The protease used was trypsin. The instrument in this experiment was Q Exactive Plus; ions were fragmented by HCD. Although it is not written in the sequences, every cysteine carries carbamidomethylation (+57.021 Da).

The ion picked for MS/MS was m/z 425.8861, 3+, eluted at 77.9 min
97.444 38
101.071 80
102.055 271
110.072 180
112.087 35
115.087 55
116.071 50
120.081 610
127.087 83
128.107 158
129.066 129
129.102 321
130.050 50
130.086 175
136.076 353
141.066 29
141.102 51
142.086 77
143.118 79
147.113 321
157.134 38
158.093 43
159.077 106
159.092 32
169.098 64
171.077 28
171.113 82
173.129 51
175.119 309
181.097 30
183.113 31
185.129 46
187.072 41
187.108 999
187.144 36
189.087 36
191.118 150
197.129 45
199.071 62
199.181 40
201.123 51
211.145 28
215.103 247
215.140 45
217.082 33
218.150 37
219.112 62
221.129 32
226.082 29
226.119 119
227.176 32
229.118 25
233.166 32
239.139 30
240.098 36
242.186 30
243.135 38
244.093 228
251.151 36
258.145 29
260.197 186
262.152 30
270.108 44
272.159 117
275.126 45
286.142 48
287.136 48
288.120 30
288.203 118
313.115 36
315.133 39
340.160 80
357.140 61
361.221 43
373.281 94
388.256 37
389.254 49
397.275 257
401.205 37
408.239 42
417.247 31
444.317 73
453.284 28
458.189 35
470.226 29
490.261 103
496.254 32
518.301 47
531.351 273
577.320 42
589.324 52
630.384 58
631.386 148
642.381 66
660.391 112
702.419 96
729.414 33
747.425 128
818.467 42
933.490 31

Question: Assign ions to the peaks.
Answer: 147.113 (y(1) +K), 260.197 (y(2) +L), 373.281 (y(3) +L), 187.144 (y(3)^2+), 444.317 (y(4) +A), 531.351 (y(5) +S), 660.391 (y(6) +E), 747.425 (y(7) +S), 818.467 (y(8) +A), 933.490 (y(9) +D), 215.103 (b(2) +DV), 286.142 (b(3) +A), 458.189 (b(5) +GD), 129.102 (y(1)-H2O), 130.086 (y(1)-NH3), 242.186 (y(2)-H2O), 642.381 (y(6)-H2O), 729.414 (y(7)-H2O), 187.108 (a(2)), 258.145 (a(3)), 244.093 (int(AGD)), 270.108 (int(ASE-H2O)), 272.159 (int(SAL)), 288.120 (int(ASE)), 315.133 (int(AGDA)), 401.205 (int(ESAL)), 102.055 (imm. E)

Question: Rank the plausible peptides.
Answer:
1) DVAGDASESALLK	confident

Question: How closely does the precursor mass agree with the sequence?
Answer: The expected m/z is 425.8857, making the error +0.8 ppm.